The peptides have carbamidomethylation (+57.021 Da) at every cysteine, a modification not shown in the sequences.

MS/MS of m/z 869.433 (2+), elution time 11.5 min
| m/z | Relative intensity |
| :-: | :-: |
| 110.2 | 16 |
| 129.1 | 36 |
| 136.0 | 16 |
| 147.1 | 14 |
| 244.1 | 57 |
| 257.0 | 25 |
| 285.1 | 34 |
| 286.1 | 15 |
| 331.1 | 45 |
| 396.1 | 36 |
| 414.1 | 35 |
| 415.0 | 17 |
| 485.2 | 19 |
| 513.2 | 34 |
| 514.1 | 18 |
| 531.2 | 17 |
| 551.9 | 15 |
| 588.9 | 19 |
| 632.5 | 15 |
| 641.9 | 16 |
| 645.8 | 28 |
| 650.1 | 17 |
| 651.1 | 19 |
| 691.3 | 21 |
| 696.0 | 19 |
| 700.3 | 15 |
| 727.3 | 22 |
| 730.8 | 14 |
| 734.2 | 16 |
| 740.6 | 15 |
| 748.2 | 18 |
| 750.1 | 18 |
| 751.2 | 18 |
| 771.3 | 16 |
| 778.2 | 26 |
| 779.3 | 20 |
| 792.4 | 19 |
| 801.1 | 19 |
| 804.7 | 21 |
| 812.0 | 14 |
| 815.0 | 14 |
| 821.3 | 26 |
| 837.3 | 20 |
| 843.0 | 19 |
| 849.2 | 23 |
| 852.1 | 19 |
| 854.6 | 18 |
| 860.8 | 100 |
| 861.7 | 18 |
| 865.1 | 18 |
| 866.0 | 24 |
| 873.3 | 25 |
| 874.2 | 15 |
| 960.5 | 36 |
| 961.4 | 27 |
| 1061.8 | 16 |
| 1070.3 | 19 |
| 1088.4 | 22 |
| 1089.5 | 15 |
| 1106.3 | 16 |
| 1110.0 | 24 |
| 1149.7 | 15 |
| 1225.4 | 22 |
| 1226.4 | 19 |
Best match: HFEVHQSPSASTVSPK
How sure: 99%
Molecular formula: C76H116N22O25; Theoretical neutral mass: 1736.8482 Da; Intensity explained: 50%; Protein match: LD15904p (pzg, Q9VP57); Location: 433-448; Organism: Drosophila melanogaster; Measured neutral mass: 1736.851 Da; Order taken from the database: P8-S11, T12-V13
Fragment annotation: 129.1 y1-H2O, 147.1 y1, 244.1 y2, 257.0 a2, 285.1 b2, 331.1 y3, 396.1 b3-H2O, 414.1 b3, 485.2 a4, 513.2 b4, 531.2 y5, 727.3 y14++, 778.2 b6, 801.1 y15++, 837.3 a7, 860.8 prec-H2O++, 873.3 y9, 874.2 y9 isotope, 960.5 y10, 961.4 y10 isotope, 1088.4 y11, 1089.5 y11 isotope, 1225.4 y12, 1226.4 y12 isotope

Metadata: Species in the dataset: Drosophila melanogaster and Homo sapiens. Recorded for this sample: strain: S2. The protease here was trypsin. Source instrument: Orbitrap Fusion. Fragment tolerance: 0.5 m/z.